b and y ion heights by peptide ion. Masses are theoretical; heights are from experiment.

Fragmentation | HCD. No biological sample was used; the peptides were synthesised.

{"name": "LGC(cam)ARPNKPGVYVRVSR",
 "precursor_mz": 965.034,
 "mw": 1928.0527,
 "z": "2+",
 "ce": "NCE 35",
 "mz": [175.119, 331.143, 558.282, 657.343, 686.396, 706.877, 769.377, 784.928, 834.462, 877.978, 897.472, 1032.595, 1160.690, 1371.786],
 "intensity": [3896, 2197, 10000, 1327, 1306, 1635, 1886, 7773, 2896, 7212, 3577, 1367, 1520, 3286],
 "annotation": ["y1", "b3", "b5", "b12^2", "y12^2", "b13^2", "b7", "b14^2", "b15^2", "b16^2", "b8", "y9", "y10", "y12"]}

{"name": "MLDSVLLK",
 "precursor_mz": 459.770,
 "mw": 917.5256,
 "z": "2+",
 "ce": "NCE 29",
 "mz": [147.113, 245.132, 260.197, 360.159, 373.281, 394.250, 447.191, 472.349, 546.259, 559.381, 659.343, 674.408, 787.492],
 "intensity": [732, 1632, 1214, 256, 966, 181, 39, 250, 86, 1654, 27, 10000, 5684],
 "annotation": ["y1", "b2", "y2", "b3", "y3", "y7^2", "b4", "y4", "b5", "y5", "b6", "y6", "y7"]}

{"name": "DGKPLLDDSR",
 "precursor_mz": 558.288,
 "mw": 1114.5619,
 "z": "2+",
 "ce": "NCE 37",
 "mz": [173.056, 175.119, 262.151, 301.151, 370.203, 377.178, 398.203, 408.217, 472.264, 492.205, 500.775, 511.287, 605.289, 624.372, 718.373, 739.398, 815.426, 854.425],
 "intensity": [74, 500, 4668, 243, 64, 1043, 127, 796, 186, 522, 55, 103, 1493, 52, 1104, 81, 10000, 103],
 "annotation": ["b2", "y1", "y2", "b3", "b7^2", "y3", "b4", "y7^2", "y8^2", "y4", "y9^2", "b5", "y5", "b6", "y6", "b7", "y7", "b8"]}

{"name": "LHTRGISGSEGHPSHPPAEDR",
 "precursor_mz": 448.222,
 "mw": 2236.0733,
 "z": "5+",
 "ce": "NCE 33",
 "mz": [175.119, 251.150, 290.146, 294.143, 335.830, 342.669, 400.523, 411.199, 419.188, 454.715, 472.904, 490.226, 503.241, 519.770, 548.281, 587.278, 600.281, 616.810, 684.331, 708.853, 908.422, 1095.554],
 "intensity": [2401, 2537, 1246, 2413, 491, 10000, 525, 1261, 387, 340, 419, 1970, 3850, 866, 1532, 6978, 472, 908, 4917, 533, 424, 732],
 "annotation": ["y1", "b2", "y2", "y5^2", "y9^3", "y6^2", "y11^3", "y7^2", "y3", "y8^2", "b14^3", "y4", "y9^2", "b10^2", "b11^2", "y5", "y11^2", "b12^2", "y6", "b14^2", "y8", "b11"]}

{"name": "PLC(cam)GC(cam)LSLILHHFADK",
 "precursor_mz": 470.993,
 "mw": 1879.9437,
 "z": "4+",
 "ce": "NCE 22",
 "mz": [147.113, 211.144, 262.140, 309.156, 327.515, 365.210, 371.175, 377.685, 394.221, 428.196, 431.915, 434.227, 485.259, 490.769, 540.611, 547.311, 557.610, 588.227, 590.827, 595.304, 617.304, 647.369, 701.311, 727.385, 754.363, 788.343, 867.447, 901.427],
 "intensity": [254, 215, 147, 191, 410, 516, 316, 826, 961, 312, 550, 2031, 292, 5146, 189, 5781, 506, 4702, 10000, 228, 296, 1536, 1316, 332, 410, 573, 299, 247],
 "annotation": ["y1", "b2", "y2", "y5^2", "y8^3", "y9^3", "b3", "y6^2", "y10^3", "b4", "y11^3", "y7^2", "y12^3", "y8^2", "b14^3", "y9^2", "y14^3", "b5", "y10^2", "y15^3", "y5", "y11^2", "b6", "y12^2", "y6", "b7", "y7", "b8"]}

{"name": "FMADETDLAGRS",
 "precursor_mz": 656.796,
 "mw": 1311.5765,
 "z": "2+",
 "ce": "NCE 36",
 "mz": [262.151, 279.116, 319.172, 350.153, 390.210, 465.180, 503.294, 618.321, 719.368, 848.411, 963.438, 1034.475, 1165.515],
 "intensity": [167, 2363, 970, 260, 1533, 233, 3955, 1788, 3281, 4016, 4348, 10000, 1290],
 "annotation": ["y2", "b2", "y3", "b3", "y4", "b4", "y5", "y6", "y7", "y8", "y9", "y10", "y11"]}

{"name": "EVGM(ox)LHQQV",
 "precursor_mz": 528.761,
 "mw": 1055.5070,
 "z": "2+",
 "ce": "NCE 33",
 "mz": [118.086, 229.118, 246.145, 286.140, 342.163, 374.203, 406.192, 464.239, 511.262, 624.346, 683.318, 771.382, 811.377, 828.403, 927.472, 939.435],
 "intensity": [1991, 3853, 611, 430, 227, 3018, 1621, 232, 4253, 2607, 1077, 640, 3633, 10000, 673, 269],
 "annotation": ["y1", "b2", "y2", "b3", "b6^2", "y3", "b7^2", "y8^2", "y4", "y5", "b6", "y6", "b7", "y7", "y8", "b8"]}